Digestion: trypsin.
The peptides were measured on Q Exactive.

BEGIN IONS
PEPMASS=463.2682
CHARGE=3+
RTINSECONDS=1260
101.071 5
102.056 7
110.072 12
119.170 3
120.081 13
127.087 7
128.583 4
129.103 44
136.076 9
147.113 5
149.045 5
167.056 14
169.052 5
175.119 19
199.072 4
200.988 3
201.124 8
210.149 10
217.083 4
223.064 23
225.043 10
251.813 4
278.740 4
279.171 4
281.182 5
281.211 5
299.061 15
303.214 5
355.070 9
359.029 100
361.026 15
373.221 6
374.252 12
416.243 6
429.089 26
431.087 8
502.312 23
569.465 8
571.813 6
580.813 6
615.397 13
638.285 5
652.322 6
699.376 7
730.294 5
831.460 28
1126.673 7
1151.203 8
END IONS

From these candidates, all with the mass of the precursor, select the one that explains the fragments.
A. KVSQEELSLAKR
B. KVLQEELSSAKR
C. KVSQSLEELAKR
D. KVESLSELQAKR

Final answer: D, KVESLSELQAKR.

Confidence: 0.99
Interpreted peaks: 101.071 (imm Q), 102.056 (imm E), 175.119 (y1), 279.171 (b5++), 303.214 (y2), 374.252 (y3), 416.243 (y7++), 502.312 (y4), 571.813 (y10-H2O++), 580.813 (y10++), 615.397 (y5), 831.460 (y7)